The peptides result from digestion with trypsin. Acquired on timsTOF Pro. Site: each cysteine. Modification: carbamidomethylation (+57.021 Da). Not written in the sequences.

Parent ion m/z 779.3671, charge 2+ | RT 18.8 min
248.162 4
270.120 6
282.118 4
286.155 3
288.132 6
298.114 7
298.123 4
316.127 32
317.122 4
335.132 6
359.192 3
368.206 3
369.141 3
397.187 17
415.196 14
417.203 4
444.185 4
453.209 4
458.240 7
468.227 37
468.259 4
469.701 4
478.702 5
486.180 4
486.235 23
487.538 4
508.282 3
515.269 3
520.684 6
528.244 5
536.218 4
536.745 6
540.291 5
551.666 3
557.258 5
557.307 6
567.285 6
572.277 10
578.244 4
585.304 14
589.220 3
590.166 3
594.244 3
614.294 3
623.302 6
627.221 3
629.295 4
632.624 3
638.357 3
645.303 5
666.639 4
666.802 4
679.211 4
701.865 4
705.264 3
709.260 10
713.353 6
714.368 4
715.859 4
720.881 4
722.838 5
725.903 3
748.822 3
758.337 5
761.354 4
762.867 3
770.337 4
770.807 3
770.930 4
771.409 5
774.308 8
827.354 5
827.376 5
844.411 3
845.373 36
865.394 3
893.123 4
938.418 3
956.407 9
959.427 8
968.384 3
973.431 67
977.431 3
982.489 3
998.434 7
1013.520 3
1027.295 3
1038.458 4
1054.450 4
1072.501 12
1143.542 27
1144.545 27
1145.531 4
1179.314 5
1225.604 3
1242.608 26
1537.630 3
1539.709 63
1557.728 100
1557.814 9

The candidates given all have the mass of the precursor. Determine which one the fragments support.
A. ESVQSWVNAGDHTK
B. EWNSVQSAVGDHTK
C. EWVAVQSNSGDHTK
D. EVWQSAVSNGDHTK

Option C: EWVAVQSNSGDHTK. The b and y ion matches total 3 for A, 4 for B, 15 for C and 6 for D.

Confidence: 0.99
Annotated peaks: 1557.728 (prec), 973.431 (y9), 468.227 (b4-H2O), 845.373 (y8), 316.127 (b2), 1144.545 (y11 M+1), 1143.542 (y11), 1242.608 (y12), 486.235 (b4), 397.187 (b3-H2O), 585.304 (b5), 415.196 (b3), 1072.501 (y10), 572.277 (y11++), 956.407 (y9-NH3), 458.240 (a4), 536.745 (y10++), 557.307 (a5), 713.353 (b6), 288.132 (a2), 567.285 (b5-H2O), 528.244 (y10-NH3++), 557.258 (y5), 758.337 (y7), 478.702 (y9-NH3++), 827.354 (y8-H2O), 298.123 (b2-H2O), 248.162 (y2), 286.155 (WV internal), 1225.604 (y12-NH3)